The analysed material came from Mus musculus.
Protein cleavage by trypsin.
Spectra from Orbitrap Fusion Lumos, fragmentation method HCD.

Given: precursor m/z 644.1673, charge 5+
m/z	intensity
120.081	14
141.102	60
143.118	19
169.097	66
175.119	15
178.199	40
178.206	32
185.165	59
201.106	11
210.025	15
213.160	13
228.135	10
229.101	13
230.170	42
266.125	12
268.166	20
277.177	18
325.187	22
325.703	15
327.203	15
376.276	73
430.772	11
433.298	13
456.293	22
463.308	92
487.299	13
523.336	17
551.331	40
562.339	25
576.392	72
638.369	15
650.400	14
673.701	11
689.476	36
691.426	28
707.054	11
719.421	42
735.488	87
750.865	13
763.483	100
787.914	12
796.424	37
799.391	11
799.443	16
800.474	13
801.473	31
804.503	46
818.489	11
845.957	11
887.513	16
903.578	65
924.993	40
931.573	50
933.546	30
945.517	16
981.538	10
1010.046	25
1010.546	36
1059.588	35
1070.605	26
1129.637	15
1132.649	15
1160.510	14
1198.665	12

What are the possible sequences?
LVSRPPLPAPAVGIGTVHQQQHEDILSK[TMT6plex]
Assignment confidence: 0.99
Other contenders: none

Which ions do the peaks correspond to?
- 141.102: int(PA-CO)
- 169.097: int(PA)
- 185.165: a(2)
- 213.160: b(2)
- 228.135: int(AVG)
- 230.170: intact tag
- 266.125: int(HQ)
- 268.166: int(PAV)
- 277.177: b(5)(2+)
- 325.187: int(PAVG)
- 325.703: b(6)(2+)
- 327.203: int(VGIG)
- 376.276: y(1)
- 430.772: b(8)(2+)
- 456.293: b(4)
- 463.308: y(2)
- 576.392: y(3)
- 650.400: b(6)
- 673.701: y(16)(3+)
- 689.476: y(4)
- 735.488: a(7)
- 763.483: b(7)
- 787.914: y(11)-NH3(2+)
- 796.424: y(11)(2+)
- 804.503: y(5)
- 845.957: y(12)(2+)
- 903.578: a(9)
- 924.993: y(14)(2+)
- 931.573: b(9)
- 933.546: y(6)
- 981.538: y(15)(2+)
- 1010.046: y(16)(2+)
- 1010.546: y(16)(2+) isotope
- 1059.588: y(17)(2+)
- 1070.605: y(7)
- 1198.665: y(8)

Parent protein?
2-oxoadipate dehydrogenase complex component E1 (Dhtkd1, A2ATU0), residues 890 to 917.

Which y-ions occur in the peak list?
y1, y2, y3, y4, y5, y6, y7, y8, y11, y12, y14, y15, y16 and y17.

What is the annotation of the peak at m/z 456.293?
Ion b(4) is the peak at m/z 456.293: the first 4 residues (LVSR), charge 1+.